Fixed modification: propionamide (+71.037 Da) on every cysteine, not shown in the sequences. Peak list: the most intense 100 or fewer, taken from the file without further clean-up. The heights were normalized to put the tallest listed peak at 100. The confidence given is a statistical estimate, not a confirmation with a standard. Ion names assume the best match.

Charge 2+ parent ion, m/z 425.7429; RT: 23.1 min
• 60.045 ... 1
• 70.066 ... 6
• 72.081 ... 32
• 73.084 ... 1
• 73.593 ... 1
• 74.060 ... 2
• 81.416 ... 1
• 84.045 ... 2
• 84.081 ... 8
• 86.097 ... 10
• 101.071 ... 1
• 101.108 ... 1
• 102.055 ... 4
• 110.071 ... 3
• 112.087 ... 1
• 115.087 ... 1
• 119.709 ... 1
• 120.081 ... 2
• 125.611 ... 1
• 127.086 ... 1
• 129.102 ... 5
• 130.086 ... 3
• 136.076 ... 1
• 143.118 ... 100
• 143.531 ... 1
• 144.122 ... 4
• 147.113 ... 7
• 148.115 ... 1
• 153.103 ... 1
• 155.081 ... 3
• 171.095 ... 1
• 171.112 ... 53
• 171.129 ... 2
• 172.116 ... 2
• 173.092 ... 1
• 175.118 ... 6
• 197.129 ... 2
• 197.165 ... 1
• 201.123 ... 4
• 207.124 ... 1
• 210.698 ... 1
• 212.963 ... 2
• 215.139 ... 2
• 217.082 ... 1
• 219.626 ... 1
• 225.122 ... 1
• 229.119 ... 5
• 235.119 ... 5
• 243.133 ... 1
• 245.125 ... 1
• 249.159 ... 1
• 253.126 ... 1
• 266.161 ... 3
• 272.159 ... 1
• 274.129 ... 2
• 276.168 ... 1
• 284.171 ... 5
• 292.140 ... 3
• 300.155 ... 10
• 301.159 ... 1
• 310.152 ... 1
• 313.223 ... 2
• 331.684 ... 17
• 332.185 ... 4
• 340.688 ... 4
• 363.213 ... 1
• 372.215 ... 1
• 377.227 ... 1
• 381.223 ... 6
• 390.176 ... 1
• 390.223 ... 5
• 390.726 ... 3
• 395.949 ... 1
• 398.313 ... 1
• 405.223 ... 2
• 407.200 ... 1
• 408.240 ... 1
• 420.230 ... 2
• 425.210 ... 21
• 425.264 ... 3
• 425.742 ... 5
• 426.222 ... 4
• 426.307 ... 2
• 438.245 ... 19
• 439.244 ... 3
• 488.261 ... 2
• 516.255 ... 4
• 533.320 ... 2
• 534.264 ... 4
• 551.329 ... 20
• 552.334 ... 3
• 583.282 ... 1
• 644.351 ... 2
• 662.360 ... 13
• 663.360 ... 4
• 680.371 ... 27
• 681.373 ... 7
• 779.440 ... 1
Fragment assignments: 70.07: P immonium, 72.08: V immonium, 73.08: V immonium iso1, 84.05: E-H2O immonium, 84.08: K-NH3 immonium, 86.10: L/I immonium, 101.11: K immonium, 102.06: E immonium, 110.07: H immonium, 127.09: int GP-CO, 129.10: y1-H2O, 130.09: y1-NH3, 143.12: a2, 144.12: a2 iso1, 147.11: y1, 148.12: y1 iso1, 153.10: b2-H2O, 155.08: int GP, 171.11: b2, 172.12: b2 iso1, 201.12: int VE-CO, 207.12: int PH-CO, 215.14: int EL-CO, 219.63: y4++, 225.12: int EL-H2O, 229.12: int VE, 235.12: int PH, 243.13: int EL, 266.16: y2-H2O, 272.16: a3, 276.17: y5++, 284.17: y2, 292.14: int GPH, 300.16: b3, 301.16: b3 iso1, 331.68: y6-H2O++, 332.19: y6-H2O++ iso1, 340.69: y6++, 363.21: y3-H2O, 381.22: y3, 390.22: y7++, 390.73: y7++ iso1, 405.22: int LGPH, 425.74: parent++, 438.25: y4, 439.24: y4 iso1, 551.33: y5, 552.33: y5 iso1, 662.36: y6-H2O, 663.36: y6-H2O iso1, 680.37: y6, 681.37: y6 iso1, 779.44: y7
Proposed peptide: AVELGPHK, 0.99
Error: +0.5 ppm | Explained intensity: 82% | Cleavages seen: 7 of 7 | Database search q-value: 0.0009 | Protein: L-xylulose reductase (DCXR, Q1JP75) | Protein positions: 164-171 | Organism: Bos taurus | Specificity: one end was not made by the enzyme | Stretches of unproven order: none

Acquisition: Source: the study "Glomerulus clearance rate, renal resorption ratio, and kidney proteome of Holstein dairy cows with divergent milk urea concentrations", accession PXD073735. The biological source of the sample is Bos taurus. Sample conditions: strain: German Holstein; material: kidney cortex and medulla; medium: total mixed ration, 15% crude protein. The digesting enzyme was trypsin. Instrument of acquisition: Q Exactive HF.